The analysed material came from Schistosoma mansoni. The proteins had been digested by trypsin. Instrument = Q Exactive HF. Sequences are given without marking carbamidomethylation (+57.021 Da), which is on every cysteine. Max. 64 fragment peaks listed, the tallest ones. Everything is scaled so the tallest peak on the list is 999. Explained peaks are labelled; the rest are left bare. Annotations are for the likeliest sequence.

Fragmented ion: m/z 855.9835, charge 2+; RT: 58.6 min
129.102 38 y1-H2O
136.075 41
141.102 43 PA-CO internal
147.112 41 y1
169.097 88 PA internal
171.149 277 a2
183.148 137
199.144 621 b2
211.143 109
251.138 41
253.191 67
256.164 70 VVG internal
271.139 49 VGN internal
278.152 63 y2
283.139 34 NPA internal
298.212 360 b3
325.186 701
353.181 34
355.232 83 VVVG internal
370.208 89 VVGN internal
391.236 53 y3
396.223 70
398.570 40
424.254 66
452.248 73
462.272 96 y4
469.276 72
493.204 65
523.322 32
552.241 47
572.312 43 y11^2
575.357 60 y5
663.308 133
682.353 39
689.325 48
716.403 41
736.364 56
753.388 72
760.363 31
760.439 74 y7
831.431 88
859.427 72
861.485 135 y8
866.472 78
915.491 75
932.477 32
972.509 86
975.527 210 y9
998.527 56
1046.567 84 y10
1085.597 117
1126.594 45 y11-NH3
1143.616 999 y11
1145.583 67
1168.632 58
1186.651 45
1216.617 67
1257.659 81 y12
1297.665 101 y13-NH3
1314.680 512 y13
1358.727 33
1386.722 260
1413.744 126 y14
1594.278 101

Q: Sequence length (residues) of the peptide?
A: Residues: 17.

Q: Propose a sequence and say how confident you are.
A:
1. VVVVGNPANTNALALMK (prob. 0.99)